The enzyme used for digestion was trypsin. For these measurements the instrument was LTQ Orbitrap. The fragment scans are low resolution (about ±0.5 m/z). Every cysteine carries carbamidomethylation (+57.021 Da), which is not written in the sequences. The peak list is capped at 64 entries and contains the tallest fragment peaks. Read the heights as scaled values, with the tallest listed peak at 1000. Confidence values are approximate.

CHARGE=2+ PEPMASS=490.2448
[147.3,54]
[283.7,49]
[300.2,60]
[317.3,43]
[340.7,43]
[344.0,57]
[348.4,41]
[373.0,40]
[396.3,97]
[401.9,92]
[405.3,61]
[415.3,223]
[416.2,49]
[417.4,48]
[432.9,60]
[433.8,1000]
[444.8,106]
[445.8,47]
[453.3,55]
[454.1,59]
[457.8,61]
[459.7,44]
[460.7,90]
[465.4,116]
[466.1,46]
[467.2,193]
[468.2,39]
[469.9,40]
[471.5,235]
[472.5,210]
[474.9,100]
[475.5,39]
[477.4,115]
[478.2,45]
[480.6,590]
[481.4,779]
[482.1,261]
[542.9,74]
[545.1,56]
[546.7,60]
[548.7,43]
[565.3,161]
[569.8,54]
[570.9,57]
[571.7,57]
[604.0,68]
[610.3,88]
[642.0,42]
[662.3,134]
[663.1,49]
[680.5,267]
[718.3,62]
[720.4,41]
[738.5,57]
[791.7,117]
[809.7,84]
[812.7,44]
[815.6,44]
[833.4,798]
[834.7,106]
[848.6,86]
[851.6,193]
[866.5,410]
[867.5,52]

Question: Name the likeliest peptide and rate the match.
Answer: IGEDRFDK
Confidence: 0.99

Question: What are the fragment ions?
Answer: 147.3 (y1+); 300.2 (b3+); 415.3 (b4+); 416.2 (b4+ 13C); 433.8 (y7++); 481.4 (precursor-H2O++); 482.1 (precursor-NH3++); 565.3 (y4+); 680.5 (y5+); 718.3 (b6+); 833.4 (b7+); 866.5 (y7+); 867.5 (y7+ 13C)